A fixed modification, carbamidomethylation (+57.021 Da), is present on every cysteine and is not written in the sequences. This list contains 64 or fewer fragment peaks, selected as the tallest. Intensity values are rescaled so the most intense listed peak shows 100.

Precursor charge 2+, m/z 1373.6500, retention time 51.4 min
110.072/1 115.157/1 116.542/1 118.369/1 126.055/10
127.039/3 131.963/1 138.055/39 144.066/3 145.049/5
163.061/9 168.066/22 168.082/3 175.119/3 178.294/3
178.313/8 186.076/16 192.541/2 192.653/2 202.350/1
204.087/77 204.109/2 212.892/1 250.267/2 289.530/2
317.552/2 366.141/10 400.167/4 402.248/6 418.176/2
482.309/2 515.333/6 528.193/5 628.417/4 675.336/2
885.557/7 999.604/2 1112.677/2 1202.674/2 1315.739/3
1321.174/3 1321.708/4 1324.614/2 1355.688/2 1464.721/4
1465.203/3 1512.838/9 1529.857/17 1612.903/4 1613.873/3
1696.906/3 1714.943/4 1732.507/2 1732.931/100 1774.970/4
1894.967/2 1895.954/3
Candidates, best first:
1) GCTVINGSLIINIR, glycosylated (about 1216 Da of glycan, composition uncertain): 90%
Measured neutral mass: 2745.285 Da
Annotated peaks: {"y1": 175.119, "y3": 402.248, "y4": 515.333, "y5": 628.417, "y8": 885.557, "y9": 999.604, "y10": 1112.677, "b4": 418.176, "b4-H2O": 400.167, "HexNAc fragment oxonium": 138.055, "HexNAc fragment oxonium": 144.066, "HexNAc-2H2O oxonium": 168.066, "HexNAc-H2O oxonium": 186.076, "HexNAc oxonium": 204.087, "HexHexNAc oxonium": 366.141, "Hex2HexNAc oxonium": 528.193, "Y0": 1529.857, "Y1": 1732.931}

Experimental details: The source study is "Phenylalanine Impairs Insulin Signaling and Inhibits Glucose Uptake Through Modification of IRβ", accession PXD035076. organism=Homo sapiens. FLAG-tagged insulin receptor expressed in HepG2 cells, anti-FLAG magnetic bead pulldown, on-bead trypsin digestion; data-dependent LC-MS/MS on Orbitrap Fusion Lumos with HCD, compared against synthetic standard peptides. Experimental condition: strain: HepG2; material: cells; genotype: ectopic expression of FLAG-tagged insulin receptor; extract: anti-FLAG immunoprecipitation of insulin receptor, on-bead trypsin digest. Enzyme: trypsin. Acquisition: HCD on Orbitrap Fusion Lumos.